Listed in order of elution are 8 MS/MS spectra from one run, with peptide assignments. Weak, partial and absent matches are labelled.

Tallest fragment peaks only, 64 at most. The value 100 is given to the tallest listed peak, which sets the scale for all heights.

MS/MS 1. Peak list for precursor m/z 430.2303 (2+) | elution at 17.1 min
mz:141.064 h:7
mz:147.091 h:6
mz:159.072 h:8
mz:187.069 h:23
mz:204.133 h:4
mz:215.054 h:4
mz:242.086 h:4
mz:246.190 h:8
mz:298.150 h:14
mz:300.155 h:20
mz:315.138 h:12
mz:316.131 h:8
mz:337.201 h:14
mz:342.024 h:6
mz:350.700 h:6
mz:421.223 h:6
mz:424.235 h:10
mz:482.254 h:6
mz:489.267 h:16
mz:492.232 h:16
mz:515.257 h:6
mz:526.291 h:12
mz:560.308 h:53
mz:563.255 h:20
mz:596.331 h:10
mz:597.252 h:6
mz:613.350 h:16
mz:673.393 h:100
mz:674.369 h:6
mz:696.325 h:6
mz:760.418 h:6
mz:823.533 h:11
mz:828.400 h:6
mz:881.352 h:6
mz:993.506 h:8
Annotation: 489.267 = y4, 560.308 = y5, 673.393 = y6, 337.201 = y6^2, 187.069 = b2, 300.155 = b3, 597.252 = b6-NH3, 696.325 = b7-NH3, 421.223 = precursor-H2O^2
Interpretation: GELANEVK
Conf.: tentative, 45%
Could also be: none in contention

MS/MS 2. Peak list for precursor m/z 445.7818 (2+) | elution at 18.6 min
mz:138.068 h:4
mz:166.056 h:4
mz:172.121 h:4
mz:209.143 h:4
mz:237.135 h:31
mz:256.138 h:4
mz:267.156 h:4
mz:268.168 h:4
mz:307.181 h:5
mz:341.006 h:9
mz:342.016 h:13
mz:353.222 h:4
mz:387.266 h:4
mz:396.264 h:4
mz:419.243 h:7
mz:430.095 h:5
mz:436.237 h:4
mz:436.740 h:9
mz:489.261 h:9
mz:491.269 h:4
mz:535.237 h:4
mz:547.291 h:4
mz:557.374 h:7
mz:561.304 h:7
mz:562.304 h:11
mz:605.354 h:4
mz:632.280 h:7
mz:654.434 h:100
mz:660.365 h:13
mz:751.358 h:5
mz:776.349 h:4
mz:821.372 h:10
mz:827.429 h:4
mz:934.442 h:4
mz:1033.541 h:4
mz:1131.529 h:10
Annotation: 387.266 = y3, 557.374 = y5, 654.434 = y6, 237.135 = b2, 209.143 = a2
Interpretation: VHPAVVIR
Conf.: doubtful, 30%
Could also be: none in contention

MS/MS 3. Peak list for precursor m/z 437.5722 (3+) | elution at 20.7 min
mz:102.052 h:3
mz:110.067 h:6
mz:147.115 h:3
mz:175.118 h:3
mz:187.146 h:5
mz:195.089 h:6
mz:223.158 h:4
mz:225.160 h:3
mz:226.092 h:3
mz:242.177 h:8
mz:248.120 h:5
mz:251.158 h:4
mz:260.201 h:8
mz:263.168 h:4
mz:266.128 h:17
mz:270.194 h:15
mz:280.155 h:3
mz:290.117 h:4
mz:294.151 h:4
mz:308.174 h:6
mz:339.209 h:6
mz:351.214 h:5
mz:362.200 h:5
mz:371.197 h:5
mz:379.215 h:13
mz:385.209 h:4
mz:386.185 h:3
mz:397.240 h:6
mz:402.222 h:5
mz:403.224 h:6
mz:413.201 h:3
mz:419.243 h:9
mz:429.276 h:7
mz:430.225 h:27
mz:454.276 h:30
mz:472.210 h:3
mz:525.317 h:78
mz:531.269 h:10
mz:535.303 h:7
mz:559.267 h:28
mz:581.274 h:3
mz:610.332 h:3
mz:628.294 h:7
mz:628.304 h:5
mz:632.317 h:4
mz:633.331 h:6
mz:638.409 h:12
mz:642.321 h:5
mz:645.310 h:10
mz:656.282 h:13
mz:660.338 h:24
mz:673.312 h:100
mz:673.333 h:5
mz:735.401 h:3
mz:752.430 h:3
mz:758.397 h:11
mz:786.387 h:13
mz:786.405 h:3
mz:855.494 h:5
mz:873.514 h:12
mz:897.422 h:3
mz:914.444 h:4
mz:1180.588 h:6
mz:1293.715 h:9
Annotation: 147.115 = y1, 260.201 = y2, 454.276 = y4, 525.317 = y5, 638.409 = y6, 752.430 = y7, 270.194 = b2, 430.225 = b3, 559.267 = b4, 673.312 = b5, 786.387 = b6, 914.444 = b8, 735.401 = y7-NH3, 413.201 = b3-NH3, 656.282 = b5-NH3, 897.422 = b8-NH3, 402.222 = a3, 758.397 = a6, 195.089 = GH internal, 266.128 = AGH internal, 308.174 = GHL internal
Interpretation: RLC[+57.0215]ENIAGHLK
Conf.: confident, 99%
Could also be: none in contention
Bond coverage: 9 of 10

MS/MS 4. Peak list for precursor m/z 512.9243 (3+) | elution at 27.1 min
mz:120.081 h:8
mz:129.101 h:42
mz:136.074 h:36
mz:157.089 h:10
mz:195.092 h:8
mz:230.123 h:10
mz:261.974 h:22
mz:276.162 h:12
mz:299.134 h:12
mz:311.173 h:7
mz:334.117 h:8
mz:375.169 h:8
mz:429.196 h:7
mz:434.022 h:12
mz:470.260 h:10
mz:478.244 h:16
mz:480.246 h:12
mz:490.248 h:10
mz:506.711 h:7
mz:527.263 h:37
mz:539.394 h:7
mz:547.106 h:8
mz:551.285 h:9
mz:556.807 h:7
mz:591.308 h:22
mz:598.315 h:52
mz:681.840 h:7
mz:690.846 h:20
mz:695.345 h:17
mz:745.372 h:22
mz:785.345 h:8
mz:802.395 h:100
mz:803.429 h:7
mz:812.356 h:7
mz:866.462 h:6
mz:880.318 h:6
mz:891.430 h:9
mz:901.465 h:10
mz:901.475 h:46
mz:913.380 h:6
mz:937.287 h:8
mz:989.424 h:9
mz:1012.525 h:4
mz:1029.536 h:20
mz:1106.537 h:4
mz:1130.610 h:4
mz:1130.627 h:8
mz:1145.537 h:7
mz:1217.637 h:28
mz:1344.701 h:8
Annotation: 276.162 = y2, 527.263 = y5, 598.315 = y6, 745.372 = y7, 802.395 = y8, 901.465 = y9, 1029.536 = y10, 690.846 = y13^2, 681.840 = y13-H2O^2, 1106.537 = b12-H2O, 129.101 = a2, 120.081 = imm. F, 136.074 = imm. Y
Interpretation: GVYSTQVGFAGGHTR
Conf.: confident, 99%
Could also be: none in contention
Bond coverage: 8 of 14

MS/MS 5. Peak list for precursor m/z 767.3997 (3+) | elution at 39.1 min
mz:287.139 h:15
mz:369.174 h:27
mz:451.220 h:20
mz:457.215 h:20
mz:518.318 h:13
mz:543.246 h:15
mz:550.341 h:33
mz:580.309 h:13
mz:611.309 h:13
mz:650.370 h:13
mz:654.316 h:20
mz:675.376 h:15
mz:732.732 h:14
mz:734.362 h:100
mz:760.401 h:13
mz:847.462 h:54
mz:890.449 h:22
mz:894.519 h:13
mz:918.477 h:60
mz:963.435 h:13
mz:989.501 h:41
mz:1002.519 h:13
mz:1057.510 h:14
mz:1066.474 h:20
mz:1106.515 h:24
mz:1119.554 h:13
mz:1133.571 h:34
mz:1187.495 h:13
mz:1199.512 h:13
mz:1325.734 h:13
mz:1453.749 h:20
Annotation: 734.362 = y7, 847.462 = y8, 918.477 = y9, 1133.571 = y12, 550.341 = b5, 894.519 = b9, 1453.749 = b16, 287.139 = GSAA internal
Interpretation: HVTIVVGTSGDTGSAAIESVQGSK
Conf.: fairly confident, 90%
Could also be: none in contention
Bond coverage: 6 of 23

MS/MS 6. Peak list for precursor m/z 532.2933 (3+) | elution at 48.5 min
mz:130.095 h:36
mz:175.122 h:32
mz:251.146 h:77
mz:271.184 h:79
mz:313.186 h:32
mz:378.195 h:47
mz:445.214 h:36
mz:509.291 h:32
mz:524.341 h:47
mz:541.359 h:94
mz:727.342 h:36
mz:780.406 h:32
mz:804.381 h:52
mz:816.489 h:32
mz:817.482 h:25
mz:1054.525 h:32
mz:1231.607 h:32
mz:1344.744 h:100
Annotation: 175.122 = y1, 541.359 = y4, 271.184 = y4^2, 1344.744 = y11, 251.146 = b2, 1054.525 = b9, 524.341 = y4-NH3
Interpretation: LHIVDFDVDPLRR
Conf.: fairly confident, 90%
Could also be: none in contention
Bond coverage: 3 of 12

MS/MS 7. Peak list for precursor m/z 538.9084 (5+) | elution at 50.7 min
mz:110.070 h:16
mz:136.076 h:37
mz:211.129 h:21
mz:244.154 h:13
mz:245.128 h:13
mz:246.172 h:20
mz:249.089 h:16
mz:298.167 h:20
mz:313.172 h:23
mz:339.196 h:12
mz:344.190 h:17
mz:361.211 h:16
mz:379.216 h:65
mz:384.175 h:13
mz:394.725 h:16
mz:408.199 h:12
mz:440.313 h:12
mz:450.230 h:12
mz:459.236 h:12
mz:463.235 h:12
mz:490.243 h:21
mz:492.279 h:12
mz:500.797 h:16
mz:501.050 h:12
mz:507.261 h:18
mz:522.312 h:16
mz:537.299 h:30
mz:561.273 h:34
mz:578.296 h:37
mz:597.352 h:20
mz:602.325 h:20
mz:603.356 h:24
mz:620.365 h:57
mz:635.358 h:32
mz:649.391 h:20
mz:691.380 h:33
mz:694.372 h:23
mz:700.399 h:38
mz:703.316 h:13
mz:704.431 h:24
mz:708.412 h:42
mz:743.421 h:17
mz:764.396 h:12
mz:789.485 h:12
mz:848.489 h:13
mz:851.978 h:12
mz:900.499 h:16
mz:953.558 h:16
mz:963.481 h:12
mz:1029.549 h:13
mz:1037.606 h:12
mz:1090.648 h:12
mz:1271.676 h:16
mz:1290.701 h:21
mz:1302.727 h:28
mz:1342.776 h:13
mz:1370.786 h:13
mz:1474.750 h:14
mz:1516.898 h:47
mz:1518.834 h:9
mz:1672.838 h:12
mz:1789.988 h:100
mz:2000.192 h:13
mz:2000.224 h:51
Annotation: 537.299 = y5, 602.325 = y10^2, 1302.727 = y11, 708.412 = y12^2, 851.978 = y14^2, 1789.988 = y15, 379.216 = b3, 691.380 = b6, 394.725 = b7^2, 110.070 = imm. H, 136.076 = imm. Y
Interpretation: LQHIQAPLSWTLVRPHIYGYAVK
Conf.: fairly confident, 90%
Could also be: none in contention
Bond coverage: 9 of 22

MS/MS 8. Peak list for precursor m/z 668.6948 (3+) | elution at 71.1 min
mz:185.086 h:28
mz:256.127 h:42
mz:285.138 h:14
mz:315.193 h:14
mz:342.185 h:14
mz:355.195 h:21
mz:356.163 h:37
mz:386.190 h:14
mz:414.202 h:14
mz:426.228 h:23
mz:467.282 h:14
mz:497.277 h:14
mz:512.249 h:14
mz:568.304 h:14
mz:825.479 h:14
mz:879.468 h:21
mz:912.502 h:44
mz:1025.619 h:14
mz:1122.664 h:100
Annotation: 825.479 = y7, 912.502 = y8, 256.127 = b3, 355.195 = b4, 426.228 = b5, 497.277 = b6, 568.304 = b7
Interpretation: [+42.0106]-AAAVAAAGAGEPLSPEELLPK
Conf.: fairly confident, 90%
Could also be: none in contention
Bond coverage: 7 of 20

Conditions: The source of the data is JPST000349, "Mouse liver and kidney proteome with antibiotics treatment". Species: Mus musculus. Liver and kidney membrane fractions (crude and plasma membrane), digested and analysed on a TripleTOF 5600 in information-dependent acquisition mode. Proteins were digested with trypsin. Note that the instrument was TripleTOF 5600.